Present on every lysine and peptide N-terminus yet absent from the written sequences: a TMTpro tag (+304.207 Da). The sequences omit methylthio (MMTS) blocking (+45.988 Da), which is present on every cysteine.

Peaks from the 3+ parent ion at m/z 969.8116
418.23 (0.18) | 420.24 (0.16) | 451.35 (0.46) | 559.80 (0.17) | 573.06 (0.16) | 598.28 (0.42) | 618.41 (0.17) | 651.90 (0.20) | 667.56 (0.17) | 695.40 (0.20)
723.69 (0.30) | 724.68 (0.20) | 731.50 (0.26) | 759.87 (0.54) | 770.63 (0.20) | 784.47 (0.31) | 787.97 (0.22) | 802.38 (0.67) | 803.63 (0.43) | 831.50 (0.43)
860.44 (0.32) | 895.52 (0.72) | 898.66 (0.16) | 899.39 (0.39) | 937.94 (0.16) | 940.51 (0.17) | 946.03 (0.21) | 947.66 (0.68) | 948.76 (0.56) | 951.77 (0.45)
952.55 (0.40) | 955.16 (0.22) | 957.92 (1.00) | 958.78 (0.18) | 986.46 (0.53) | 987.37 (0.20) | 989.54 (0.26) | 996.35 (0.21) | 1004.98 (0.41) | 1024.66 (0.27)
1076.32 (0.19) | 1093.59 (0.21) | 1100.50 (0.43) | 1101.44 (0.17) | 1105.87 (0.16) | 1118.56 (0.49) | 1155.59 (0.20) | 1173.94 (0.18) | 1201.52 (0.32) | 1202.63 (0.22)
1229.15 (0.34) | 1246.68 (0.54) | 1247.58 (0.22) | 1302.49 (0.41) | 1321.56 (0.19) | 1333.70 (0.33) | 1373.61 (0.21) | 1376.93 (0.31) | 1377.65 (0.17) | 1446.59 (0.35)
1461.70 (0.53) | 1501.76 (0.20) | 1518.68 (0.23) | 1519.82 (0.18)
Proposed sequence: IAELEEEQSQGSTTNSDWM[Oxidation]K - 99%
Formula: C110[13C]14H197N27[15N]4O46S
Theoretical neutral mass: 2906.4101 Da
Explained intensity: 60%
Protein match: Microtubule-associated protein 1B (MAP1B, P46821)
Observed mass: 2906.413 Da
Order taken from the database: A2-E3, L4-E5
Marked peaks: 451.35 = y1 | 598.28 = y2 | 784.47 = y3 | 899.39 = y4 | 986.46 = y5 | 1100.50 = y6 | 1201.52 = y7 | 1302.49 = y8 | 651.90 = y8 2+ | 695.40 = y9 2+ | 1446.59 = y10 | 723.69 = y10 2+ | 787.97 = y11 2+ | 831.50 = y12 2+ | 895.52 = y13 2+ | 1024.66 = y15 2+ | 418.23 = b1 | 618.41 = b3 | 860.44 = b5 | 989.54 = b6 | 1118.56 = b7 | 559.80 = b7 2+ | 1246.68 = b8 | 1333.70 = b9 | 667.56 = b9 2+ | 1461.70 = b10 | 1518.68 = b11 | 759.87 = b11 2+ | 1004.98 = b16 2+ | 1155.59 = b18 2+ | 1229.15 = b19 2+ | 731.50 = b4 or b10 2+ | 987.37 = y5 isotope | 1101.44 = y6 isotope | 1202.63 = y7 isotope | 1247.58 = b8 isotope | 1519.82 = b11 isotope

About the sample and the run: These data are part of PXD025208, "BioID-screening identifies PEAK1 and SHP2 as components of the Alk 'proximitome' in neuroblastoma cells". In terms of species, the sample is from Homo sapiens. Experimental condition: strain: neuroblastoma cell line expressing inducible ALK-BirA*; material: cells; extract: streptavidin pull-down of biotinylated proteins. Digest: trypsin. Fragmentation was carried out by CID, with Orbitrap Fusion Lumos as the instrument. The fragment scans are low resolution (about ±0.5 m/z).